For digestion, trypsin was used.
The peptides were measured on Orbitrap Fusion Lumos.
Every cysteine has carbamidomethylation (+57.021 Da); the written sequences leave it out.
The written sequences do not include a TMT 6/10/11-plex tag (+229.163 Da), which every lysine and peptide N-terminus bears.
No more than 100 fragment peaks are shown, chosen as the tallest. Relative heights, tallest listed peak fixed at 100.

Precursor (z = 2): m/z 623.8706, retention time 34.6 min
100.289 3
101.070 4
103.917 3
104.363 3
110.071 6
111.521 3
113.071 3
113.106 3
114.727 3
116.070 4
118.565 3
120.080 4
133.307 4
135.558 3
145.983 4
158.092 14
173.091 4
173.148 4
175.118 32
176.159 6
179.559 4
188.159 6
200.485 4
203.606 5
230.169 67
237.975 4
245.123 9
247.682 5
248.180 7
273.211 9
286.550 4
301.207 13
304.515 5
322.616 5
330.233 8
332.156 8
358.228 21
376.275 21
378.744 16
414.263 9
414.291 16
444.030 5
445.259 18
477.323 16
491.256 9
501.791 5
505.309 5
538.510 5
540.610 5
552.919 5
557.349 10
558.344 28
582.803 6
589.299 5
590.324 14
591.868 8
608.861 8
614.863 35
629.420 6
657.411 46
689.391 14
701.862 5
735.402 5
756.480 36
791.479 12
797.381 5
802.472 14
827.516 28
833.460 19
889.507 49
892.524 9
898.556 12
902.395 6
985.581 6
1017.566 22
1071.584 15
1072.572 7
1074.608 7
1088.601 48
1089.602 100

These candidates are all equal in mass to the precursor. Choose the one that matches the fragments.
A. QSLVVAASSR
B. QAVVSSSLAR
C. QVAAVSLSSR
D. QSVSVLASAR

A.

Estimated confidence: almost certain
Explained peaks:
y1	175.118
y5	491.256
y6	590.324
y7	689.391
y8	802.472
y9	889.507
b1	358.228
b2	445.259
b3	558.344
b4	657.411
b5	756.480
b6	827.516
b7	898.556
b8	985.581
y1-17	158.092
y2-17	245.123
y3-17	332.156
a1	330.233
a4	629.420
parent-18^2+	614.863
imm Q	101.070
intact tag	230.169